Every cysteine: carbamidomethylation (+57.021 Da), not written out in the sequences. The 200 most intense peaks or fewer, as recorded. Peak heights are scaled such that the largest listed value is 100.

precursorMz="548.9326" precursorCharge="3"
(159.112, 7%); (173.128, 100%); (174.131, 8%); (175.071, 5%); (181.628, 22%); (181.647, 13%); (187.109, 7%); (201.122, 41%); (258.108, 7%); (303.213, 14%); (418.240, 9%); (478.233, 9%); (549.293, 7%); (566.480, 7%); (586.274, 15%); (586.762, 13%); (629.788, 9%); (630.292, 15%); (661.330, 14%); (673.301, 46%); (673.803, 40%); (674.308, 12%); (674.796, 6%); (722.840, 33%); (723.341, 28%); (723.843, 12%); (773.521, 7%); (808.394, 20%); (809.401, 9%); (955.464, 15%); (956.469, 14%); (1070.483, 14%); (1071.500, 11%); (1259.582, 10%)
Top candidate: SLVSSTDFFQDDRK 99%
Elemental formula: C71H109N19O26; Calculated mass: 1643.7791 Da; Matched intensity: 80%; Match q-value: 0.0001
Identified fragments: 303.213 [y2], 418.240 [y3], 661.330 [y5], 808.394 [y6], 955.464 [y7], 478.233 [y7^2], 1070.483 [y8], 586.274 [y9^2], 629.788 [y10^2], 673.301 [y11^2], 722.840 [y12^2], 201.122 [b2], 173.128 [a2], 159.112 [int VS-CO], 175.071 [int SS], 187.109 [int VS], 174.131 [a2 M+1], 673.803 [y11^2 M+1], 674.308 [y11^2 M+2], 723.341 [y12^2 M+1], 723.843 [y12^2 M+2], 809.401 [y6 M+1], 956.469 [y7 M+1]

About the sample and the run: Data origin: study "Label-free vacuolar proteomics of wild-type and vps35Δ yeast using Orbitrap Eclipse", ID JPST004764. Material from Saccharomyces cerevisiae was analysed. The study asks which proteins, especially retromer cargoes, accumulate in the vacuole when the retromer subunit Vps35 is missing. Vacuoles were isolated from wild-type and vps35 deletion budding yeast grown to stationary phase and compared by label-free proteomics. Recorded for this sample: strain: BY4741; material: isolated vacuoles; genotype: vps35 deletion; time: stationary phase. Proteolysis was carried out with trypsin. Which instrument and fragmentation? Orbitrap Eclipse and HCD.